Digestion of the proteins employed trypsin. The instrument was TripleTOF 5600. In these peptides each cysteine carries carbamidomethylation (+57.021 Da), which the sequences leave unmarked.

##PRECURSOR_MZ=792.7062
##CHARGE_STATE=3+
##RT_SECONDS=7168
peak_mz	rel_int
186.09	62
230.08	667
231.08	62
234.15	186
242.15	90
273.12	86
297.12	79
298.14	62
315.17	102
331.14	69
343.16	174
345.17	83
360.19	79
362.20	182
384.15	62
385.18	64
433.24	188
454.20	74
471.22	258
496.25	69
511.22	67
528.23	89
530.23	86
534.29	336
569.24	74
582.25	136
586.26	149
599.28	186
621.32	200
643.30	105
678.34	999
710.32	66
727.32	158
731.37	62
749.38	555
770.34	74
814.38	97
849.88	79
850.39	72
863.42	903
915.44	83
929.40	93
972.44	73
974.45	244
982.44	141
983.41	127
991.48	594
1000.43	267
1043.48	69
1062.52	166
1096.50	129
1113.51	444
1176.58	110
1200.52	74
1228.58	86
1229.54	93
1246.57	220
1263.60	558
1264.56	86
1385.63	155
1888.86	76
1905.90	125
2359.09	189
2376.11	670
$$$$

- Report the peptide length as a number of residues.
  It contains 24 residues.

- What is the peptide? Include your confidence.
  DNLQGAQSDAISNAQNAGSTAQSK - 0.99

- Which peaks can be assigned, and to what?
  230.08 -> b2; 234.15 -> y2; 242.15 -> internal LQ; 315.17 -> a3; 343.16 -> b3; 345.17 -> y3-NH3; 362.20 -> y3; 385.18 -> internal QGAQ; 433.24 -> y4; 454.20 -> b4-NH3; 471.22 -> b4; 496.25 -> y10++; 511.22 -> b5-NH3; 528.23 -> b5; 534.29 -> y5; 582.25 -> b6-NH3; 599.28 -> b6; 621.32 -> y6; 678.34 -> y7; 710.32 -> b7-NH3; 731.37 -> y8-H2O; 749.38 -> y8; 814.38 -> b8; 863.42 -> y9; 929.40 -> b9; 972.44 -> a10; 974.45 -> y10-NH3; 982.44 -> b10-H2O; 983.41 -> b10-NH3; 991.48 -> y10; 1000.43 -> b10; 1062.52 -> y11; 1096.50 -> b11-NH3; 1113.51 -> b11; 1176.58 -> y12; 1246.57 -> y13-NH3; 1263.60 -> y13; 1385.63 -> b14; 1888.86 -> y20-NH3; 1905.90 -> y20; 2376.11 -> parent

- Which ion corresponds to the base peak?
  Identity of m/z 678.34: y7 - the last 7 residues (GSTAQSK), charge 1+.